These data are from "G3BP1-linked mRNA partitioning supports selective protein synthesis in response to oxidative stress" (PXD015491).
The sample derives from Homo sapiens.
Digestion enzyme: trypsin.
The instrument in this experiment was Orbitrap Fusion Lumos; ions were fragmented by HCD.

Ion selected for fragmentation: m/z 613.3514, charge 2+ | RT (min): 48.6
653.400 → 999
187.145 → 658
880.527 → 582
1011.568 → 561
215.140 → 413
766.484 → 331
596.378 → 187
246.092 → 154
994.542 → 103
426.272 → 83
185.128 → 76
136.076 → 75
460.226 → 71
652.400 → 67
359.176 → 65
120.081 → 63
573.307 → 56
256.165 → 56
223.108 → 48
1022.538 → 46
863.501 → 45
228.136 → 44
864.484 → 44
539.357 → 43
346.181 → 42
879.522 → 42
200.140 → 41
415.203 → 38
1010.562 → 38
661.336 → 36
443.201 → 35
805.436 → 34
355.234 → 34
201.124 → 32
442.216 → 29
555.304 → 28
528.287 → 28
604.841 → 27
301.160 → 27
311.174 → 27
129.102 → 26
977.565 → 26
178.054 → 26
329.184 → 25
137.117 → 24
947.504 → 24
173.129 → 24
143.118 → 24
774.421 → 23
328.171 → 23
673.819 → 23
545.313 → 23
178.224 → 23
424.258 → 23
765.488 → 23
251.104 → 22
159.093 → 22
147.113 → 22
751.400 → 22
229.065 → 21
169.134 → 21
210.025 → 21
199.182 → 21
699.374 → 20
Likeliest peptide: TLMNLGGLAVAR[Label:13C(6)15N(4)] [99%]
Modified residues: a heavy SILAC label on R12; Molecular formula: C46[13C]6H94N12[15N]4O15S; Explained intensity: 81%; Backbone bonds with an ion: 10 of 11; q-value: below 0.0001; Protein: Transgelin-2 (TAGLN2, P37802); Organism: Homo sapiens; Measured neutral mass: 1224.688 Da; Order not fixed by the main ion series: T1-L2
Matched peaks: 653.40: y(7), 187.15: a(2), 880.53: y(9), 1011.57: y(10), 215.14: b(2), 766.48: y(8), 596.38: y(6), 246.09: int(MN), 994.54: y(10)-NH3, 426.27: y(4), 185.13: y(1), 460.23: b(4), 359.18: int(LMN), 573.31: b(5), 256.17: y(2), 863.50: y(9)-NH3, 228.14: int(NL), 539.36: y(5), 346.18: b(3), 200.14: int(NL-CO), 443.20: b(4)-NH3, 355.23: y(3), 442.22: b(4)-H2O, 555.30: b(5)-H2O, 604.84: precursor-NH3 2+, 328.17: b(3)-H2O, 545.31: a(5)